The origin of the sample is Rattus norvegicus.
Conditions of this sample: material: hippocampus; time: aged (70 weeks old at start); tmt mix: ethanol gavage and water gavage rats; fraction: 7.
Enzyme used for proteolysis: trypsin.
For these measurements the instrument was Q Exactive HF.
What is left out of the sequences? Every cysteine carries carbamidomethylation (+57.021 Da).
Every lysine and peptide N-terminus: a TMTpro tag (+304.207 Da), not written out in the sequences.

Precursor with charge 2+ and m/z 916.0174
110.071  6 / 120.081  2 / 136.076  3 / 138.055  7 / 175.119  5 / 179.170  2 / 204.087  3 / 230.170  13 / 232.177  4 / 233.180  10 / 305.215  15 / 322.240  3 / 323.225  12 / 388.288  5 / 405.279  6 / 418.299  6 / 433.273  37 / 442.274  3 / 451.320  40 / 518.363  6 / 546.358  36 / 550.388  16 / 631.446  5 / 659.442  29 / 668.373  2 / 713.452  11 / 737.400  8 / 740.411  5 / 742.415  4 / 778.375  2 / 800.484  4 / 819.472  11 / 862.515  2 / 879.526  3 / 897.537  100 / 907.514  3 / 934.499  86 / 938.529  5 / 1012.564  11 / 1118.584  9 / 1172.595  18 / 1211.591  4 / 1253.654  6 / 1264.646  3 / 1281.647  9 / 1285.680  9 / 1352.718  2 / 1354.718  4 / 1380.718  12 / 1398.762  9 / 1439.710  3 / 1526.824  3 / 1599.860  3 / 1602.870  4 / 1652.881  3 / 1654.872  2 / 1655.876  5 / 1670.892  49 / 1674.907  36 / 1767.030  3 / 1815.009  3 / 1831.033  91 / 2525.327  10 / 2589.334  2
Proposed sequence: QLICDPSYVK
Chance of being right: 99%
Mods: only the fixed ones | Formula: C70[13C]14H137N15[15N]4O23S | Precursor error: -0.2 ppm | Intensity explained: 70% | Backbone bonds with an ion: 9 of 9 | Protein: Rab GDP dissociation inhibitor beta (Gdi2, P50399) | Taxon: Rattus norvegicus | Measured neutral mass: 1830.020 Da | Stretches of unproven order: none
Assignments: 451.320 -> y1 +K, 550.388 -> y2 +V, 713.452 -> y3 +Y, 800.484 -> y4 +S, 897.537 -> y5 +P, 1012.564 -> y6 +D, 1172.595 -> y7 +C, 1285.680 -> y8 +I, 1398.762 -> y9 +L, 433.273 -> b1 +Q, 546.358 -> b2 +L, 659.442 -> b3 +I, 819.472 -> b4 +C, 934.499 -> b5 +D, 1118.584 -> b7 +PS, 1281.647 -> b8 +Y, 1380.718 -> b9 +V, 879.526 -> y5-H2O, 405.279 -> a1, 518.363 -> a2, 631.446 -> a3, 1253.654 -> a8, 1352.718 -> a9, 1831.033 -> precursor, 136.076 -> immonium Y, 305.215 -> whole tag